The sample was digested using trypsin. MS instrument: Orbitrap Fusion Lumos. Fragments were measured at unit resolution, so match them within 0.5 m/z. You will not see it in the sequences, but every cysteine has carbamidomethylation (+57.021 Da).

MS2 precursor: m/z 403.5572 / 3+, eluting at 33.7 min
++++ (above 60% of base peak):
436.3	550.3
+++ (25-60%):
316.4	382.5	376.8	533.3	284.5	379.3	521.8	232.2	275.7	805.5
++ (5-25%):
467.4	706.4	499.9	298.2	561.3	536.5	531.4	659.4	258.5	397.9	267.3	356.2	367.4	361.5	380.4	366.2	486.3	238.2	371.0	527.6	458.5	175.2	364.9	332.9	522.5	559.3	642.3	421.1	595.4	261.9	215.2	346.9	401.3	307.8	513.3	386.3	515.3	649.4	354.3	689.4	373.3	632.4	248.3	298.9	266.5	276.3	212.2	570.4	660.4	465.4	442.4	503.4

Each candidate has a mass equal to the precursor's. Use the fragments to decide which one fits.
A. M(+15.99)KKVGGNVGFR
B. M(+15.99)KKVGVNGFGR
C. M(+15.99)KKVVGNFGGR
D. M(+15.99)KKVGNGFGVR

Select B (M(+15.99)KKVGVNGFGR). For the b and y ions, the match counts are 10 for A, 14 for B, 12 for C and 9 for D.

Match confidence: near certain
Fragment annotation:
175.2,y1
232.2,y2
379.3,y3
436.3,y4
550.3,y5
275.7,y5++
649.4,y6
706.4,y7
805.5,y8
467.4,y9++
531.4,y10++
503.4,b4
659.4,b6
215.2,y2-NH3
533.3,y5-NH3
632.4,y6-NH3
689.4,y7-NH3
386.3,b3-H2O
486.3,b4-NH3
248.3,a2
397.9,parent-H2O+++
660.4,b6 isotope